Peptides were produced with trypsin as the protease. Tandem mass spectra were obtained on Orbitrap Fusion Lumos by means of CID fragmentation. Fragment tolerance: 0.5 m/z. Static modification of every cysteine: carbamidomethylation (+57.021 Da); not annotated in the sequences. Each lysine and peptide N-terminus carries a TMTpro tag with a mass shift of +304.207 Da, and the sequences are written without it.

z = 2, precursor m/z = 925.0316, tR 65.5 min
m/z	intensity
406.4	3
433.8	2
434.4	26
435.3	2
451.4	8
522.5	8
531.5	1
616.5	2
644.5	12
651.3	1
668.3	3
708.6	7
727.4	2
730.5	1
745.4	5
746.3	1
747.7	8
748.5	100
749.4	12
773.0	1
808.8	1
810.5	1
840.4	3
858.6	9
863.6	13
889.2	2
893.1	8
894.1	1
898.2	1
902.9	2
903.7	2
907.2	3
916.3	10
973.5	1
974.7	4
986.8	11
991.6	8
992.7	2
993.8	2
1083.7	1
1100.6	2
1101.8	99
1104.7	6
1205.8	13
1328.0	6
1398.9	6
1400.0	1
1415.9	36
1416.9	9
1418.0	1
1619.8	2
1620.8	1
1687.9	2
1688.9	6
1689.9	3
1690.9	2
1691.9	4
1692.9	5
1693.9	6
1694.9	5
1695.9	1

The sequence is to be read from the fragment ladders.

The precursor at m/z 925.0316, charge 2+, has a neutral mass of 1848.049 Da.

y ladder from the C-terminus, baseline water + proton = 19.018:
y1 451.4: +432.4 = K(+304.21)
y2 522.5: +71.1 = A
y4 748.5: +226.0 = maybe E + P, or L/I + L/I; order not shown
y5 863.6: +115.1 = D
y6 991.6: +128.0 = Q
y7 1104.7: +113.1 = L/I
y8 1205.8: +101.1 = T
y10 1415.9: +210.1 = maybe L/I + P; order not shown
Last y ion to MH+: 433.2 = E with the terminal +304.21

Beginning at a proton (1.007), read the b ions from the N-terminus:
b? 644.5: +643.5 = a stretch of undetermined residues
b? 745.4: +100.9 = T
b? 858.6: +113.2 = L/I
b? 986.8: +128.2 = Q
b? 1101.8: +115.0 = D

Partial sequence: E<gap 210.1>TLQD<gap 226.0>AK. Any L could be I.

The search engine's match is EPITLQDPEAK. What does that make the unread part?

PI accounts for the 210.1 gap (calc. 210.137).
PE accounts for the 226.0 gap (calc. 226.095).
Peptide mass: 1848.049 Da (calculated).

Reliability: near certain, 99%
Explained peaks: [(451.4, "y1"), (522.5, "y2"), (748.5, "y4"), (863.6, "y5"), (991.6, "y6"), (1104.7, "y7"), (1205.8, "y8"), (1415.9, "y10"), (708.6, "y10++"), (644.5, "b3"), (745.4, "b4"), (858.6, "b5"), (986.8, "b6"), (1101.8, "b7"), (974.7, "y6-NH3"), (1083.7, "b7-H2O"), (406.4, "a1"), (616.5, "a3"), (434.4, "b1 or y1-NH3"), (916.3, "precursor-H2O++"), (746.3, "b4 iso1"), (749.4, "y4 iso1"), (992.7, "y6 iso1"), (1416.9, "y10 iso1")]